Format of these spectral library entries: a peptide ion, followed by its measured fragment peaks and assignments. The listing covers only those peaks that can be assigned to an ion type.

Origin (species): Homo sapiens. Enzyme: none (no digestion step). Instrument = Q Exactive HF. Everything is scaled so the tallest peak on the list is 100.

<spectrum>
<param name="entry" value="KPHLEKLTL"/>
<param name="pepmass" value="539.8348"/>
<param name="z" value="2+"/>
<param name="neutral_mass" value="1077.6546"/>
<peak_list>
<pt mz="84.0450" intensity="14" ann="immonium E-H2O"/>
<pt mz="84.0814" intensity="100" ann="immonium K-NH3"/>
<pt mz="86.0970" intensity="92" ann="immonium L/I"/>
<pt mz="102.0553" intensity="5" ann="immonium E"/>
<pt mz="110.0717" intensity="20" ann="immonium H"/>
<pt mz="132.1021" intensity="12" ann="y1"/>
<pt mz="208.1447" intensity="5" ann="b2-H2O"/>
<pt mz="209.1287" intensity="12" ann="b2-NH3"/>
<pt mz="215.1391" intensity="19" ann="y2-H2O"/>
<pt mz="226.1553" intensity="72" ann="b2"/>
<pt mz="233.1498" intensity="42" ann="y2"/>
<pt mz="235.1192" intensity="11" ann="PH internal"/>
<pt mz="251.1503" intensity="11" ann="HL internal"/>
<pt mz="345.2031" intensity="10" ann="b3-H2O"/>
<pt mz="363.2129" intensity="5" ann="b3"/>
<pt mz="476.2958" intensity="7" ann="b4"/>
<pt mz="508.2863" intensity="5" ann="HLEK internal"/>
<pt mz="603.3643" intensity="13" ann="y5"/>
<pt mz="605.3343" intensity="11" ann="b5"/>
<pt mz="716.4547" intensity="13" ann="y6"/>
<pt mz="828.5052" intensity="11" ann="b7-H2O"/>
<pt mz="853.5161" intensity="37" ann="y7"/>
<pt mz="950.5652" intensity="7" ann="y8"/>
</peak_list>
</spectrum>
How sure: 0.99